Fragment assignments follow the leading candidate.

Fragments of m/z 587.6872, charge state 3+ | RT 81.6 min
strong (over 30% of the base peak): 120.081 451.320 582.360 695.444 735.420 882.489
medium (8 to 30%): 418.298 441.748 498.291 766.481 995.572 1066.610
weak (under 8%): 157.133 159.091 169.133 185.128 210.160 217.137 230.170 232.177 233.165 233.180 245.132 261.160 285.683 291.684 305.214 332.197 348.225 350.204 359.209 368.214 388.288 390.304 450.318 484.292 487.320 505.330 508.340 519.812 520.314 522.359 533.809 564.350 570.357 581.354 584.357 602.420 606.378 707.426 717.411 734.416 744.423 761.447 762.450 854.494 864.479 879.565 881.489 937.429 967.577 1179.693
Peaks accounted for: y1 451.320 | y2 582.360 | y2^2 291.684 | y3 695.444 | y3^2 348.225 | y4 766.481 | y5 879.565 | b1 418.298 | b2 505.330 | b3 606.378 | b4 735.420 | b5 882.489 | b6 995.572 | b7 1066.610 | b8 1179.693 | y2-18 564.350 | b2-18 487.320 | b4-18 717.411 | b5-18 864.479 | a1 390.304 | a4 707.426 | a5 854.494 | a6 967.577 | internal LA-28 157.133 | internal LA 185.128 | internal LM-28 217.137 | internal FL-28 233.165 | internal LM 245.132 | internal FL 261.160 | internal FLA 332.197 | imm F 120.081 | intact tag 305.214
Peptide: [TMTpro]-ISTEFLALMK[TMTpro]
Match probability: 0.99
Not ruled out: n/a
Molecular formula: C69[13C]14H139N13[15N]4O21S | Monoisotopic mass: 1760.0403 Da | Precursor mass error: -0.3 ppm | Explained intensity: 87% | Bond coverage: 9 of 9 | Taxon: Mus musculus | Precursor neutral mass: 1760.040 Da | Peptide ends: one end was not made by the enzyme

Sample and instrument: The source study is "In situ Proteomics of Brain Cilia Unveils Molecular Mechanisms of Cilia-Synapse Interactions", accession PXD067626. organism=Mus musculus. Recorded for this sample: extract: streptavidin-enriched biotinylated proteins; fraction: fraction 10. The peptides result from digestion with trypsin. Fragmentation type: HCD.